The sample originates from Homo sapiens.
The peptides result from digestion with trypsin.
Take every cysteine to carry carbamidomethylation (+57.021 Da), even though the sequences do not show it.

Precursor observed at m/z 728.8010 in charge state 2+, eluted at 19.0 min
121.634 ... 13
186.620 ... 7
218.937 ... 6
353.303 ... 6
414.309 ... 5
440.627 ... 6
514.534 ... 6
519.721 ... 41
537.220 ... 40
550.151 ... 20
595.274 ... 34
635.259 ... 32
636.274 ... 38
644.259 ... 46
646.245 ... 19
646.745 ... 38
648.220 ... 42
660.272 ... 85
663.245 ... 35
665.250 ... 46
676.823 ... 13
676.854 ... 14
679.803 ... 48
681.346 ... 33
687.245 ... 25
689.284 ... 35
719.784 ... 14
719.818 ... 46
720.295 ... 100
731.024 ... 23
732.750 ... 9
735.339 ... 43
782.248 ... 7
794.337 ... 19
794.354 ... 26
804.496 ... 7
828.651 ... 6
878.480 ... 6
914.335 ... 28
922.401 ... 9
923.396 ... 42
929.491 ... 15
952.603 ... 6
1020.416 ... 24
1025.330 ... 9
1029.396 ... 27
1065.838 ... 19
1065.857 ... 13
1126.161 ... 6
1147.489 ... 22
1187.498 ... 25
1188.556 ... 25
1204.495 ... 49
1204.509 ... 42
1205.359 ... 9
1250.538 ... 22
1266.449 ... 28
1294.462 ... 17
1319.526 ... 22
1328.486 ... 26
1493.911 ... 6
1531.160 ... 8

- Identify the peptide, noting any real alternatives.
  HDGSHEGTVY[+79.9663]FK, probability 99%

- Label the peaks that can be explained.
  * 537.220 = y(3)
* 635.259 = a(6)
* 636.274 = y(4)
* 646.745 = b(11)-H2O²⁺
* 660.272 = y(11)²⁺
* 663.245 = b(6)
* 679.803 = precursor-H3PO4²⁺
* 720.295 = precursor-NH3²⁺
* 794.354 = y(6)
* 923.396 = y(7)
* 1147.489 = y(9)
* 1187.498 = y(10)-NH3
* 1204.509 = y(10)
* 1319.526 = y(11)

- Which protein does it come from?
  Tubulin-specific chaperone E (TBCE, Q15813), residues 49 to 60.

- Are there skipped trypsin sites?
  No missed sites.

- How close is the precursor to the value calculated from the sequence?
  The error is +3.7 ppm relative to the theoretical m/z of 728.7983.